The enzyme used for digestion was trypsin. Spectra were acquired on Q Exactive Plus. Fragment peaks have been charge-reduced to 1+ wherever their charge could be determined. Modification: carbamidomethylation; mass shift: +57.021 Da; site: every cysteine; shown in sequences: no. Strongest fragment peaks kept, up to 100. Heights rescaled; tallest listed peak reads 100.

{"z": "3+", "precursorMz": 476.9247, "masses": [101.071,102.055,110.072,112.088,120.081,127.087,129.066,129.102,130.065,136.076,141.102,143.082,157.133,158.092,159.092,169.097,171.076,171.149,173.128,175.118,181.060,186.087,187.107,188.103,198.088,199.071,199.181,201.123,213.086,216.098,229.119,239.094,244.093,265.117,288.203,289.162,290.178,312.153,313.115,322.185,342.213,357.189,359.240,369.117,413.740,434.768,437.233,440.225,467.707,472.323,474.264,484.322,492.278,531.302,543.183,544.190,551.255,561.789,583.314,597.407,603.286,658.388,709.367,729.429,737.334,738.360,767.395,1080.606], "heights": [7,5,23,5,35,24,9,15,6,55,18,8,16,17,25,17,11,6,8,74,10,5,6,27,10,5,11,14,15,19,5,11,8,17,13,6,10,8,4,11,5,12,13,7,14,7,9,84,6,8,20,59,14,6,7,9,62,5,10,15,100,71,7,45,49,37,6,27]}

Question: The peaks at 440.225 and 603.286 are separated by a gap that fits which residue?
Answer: A gap of 163.061 fits tyrosine (Y), residue mass 163.063.

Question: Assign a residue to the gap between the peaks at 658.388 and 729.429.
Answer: A residue mass of 71.037, that of alanine (A), matches the observed gap of 71.041.

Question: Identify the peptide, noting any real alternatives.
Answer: RAPDYPAGELLAR
P(correct): 98%
Alternatives: n/a

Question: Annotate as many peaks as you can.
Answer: 175.118: y1 +R | 359.240: y3 +LA | 472.323: y4 +L | 658.388: y6 +GE | 729.429: y7 +A | 413.740: y8 2+ +P | 440.225: b4 | 603.286: b5 +Y | 158.092: y1-NH3 | 342.213: y3-NH3 | 102.055: E immonium | 112.088: R-NH3 immonium | 136.076: Y immonium

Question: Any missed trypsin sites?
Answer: missed=1; after R1.

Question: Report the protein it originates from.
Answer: Uroporphyrinogen-III synthase (hemD, P48246), residues 165 to 177.